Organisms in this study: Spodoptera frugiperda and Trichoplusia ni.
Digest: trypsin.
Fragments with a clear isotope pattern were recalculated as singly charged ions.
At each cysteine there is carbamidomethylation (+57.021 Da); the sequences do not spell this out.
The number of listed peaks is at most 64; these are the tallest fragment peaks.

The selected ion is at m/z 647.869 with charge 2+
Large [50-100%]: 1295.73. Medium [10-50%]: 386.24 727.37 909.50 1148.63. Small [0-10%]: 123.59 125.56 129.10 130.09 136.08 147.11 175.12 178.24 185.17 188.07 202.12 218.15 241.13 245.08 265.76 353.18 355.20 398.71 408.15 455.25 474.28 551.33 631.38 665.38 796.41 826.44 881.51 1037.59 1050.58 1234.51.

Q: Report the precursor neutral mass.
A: Result 1293.723 Da; calc: (m/z − 1.00728) × 2.

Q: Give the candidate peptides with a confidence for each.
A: TRPPVNMLPAAK (99%)

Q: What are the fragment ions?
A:
y1 147.11
y2 218.15
y4 386.24
y10 1037.59
b5 551.33
b6 665.38
b7 796.41
b7^2+ 398.71
b8 909.50
b8^2+ 455.25
b11 1148.63
y1-18 129.10
y1-17 130.09
y7-17 727.37
y8-17 826.44
b2-17 241.13

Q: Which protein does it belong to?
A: GAS2-like protein pickled eggs (LOC118274467, A0A9R0DCB6, Spodoptera frugiperda), residues 93 to 104; number of other genes with the same peptide: 1.

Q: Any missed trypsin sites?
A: None were missed.

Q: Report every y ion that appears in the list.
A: y1, y2, y4 and y10.

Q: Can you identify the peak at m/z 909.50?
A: At m/z 909.50 the ion is b8, which denotes the first 8 residues (TRPPVNML), charge 1+.